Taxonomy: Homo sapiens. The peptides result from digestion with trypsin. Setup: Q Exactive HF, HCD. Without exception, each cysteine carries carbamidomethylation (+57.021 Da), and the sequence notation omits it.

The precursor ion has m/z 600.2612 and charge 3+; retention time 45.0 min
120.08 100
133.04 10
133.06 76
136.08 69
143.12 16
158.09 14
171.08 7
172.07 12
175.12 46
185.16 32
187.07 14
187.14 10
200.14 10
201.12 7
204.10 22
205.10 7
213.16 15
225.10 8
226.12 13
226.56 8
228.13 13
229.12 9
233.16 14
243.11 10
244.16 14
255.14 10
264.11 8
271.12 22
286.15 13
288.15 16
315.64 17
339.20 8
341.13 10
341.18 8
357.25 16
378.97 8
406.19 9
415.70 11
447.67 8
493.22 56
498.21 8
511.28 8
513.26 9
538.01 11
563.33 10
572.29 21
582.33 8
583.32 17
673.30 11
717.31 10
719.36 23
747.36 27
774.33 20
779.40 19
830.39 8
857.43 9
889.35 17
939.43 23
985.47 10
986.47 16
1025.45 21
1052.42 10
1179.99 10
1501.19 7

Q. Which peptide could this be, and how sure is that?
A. MRPQSFYDGSHSCAR - 99%

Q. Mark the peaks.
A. imm. F (120.08), imm. C(cam) (133.04), imm. Y (136.08), y1-17 (158.09), y1 (175.12), int(SH) (225.10), int(PQ) (226.12), b2-17 (271.12), b2 (288.15), y5^2 (315.64), y3 (406.19), y4 (493.22), b4 (513.26), y6 (717.31), a6 (719.36), b6 (747.36), y7 (774.33), y8 (889.35), b8 (1025.45), y9 (1052.42)

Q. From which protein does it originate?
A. S-methyl-5'-thioadenosine phosphorylase (MTAP, Q13126), residues 119 to 133.

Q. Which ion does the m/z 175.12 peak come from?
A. m/z 175.12: y1, the last residue (R), charge 1+.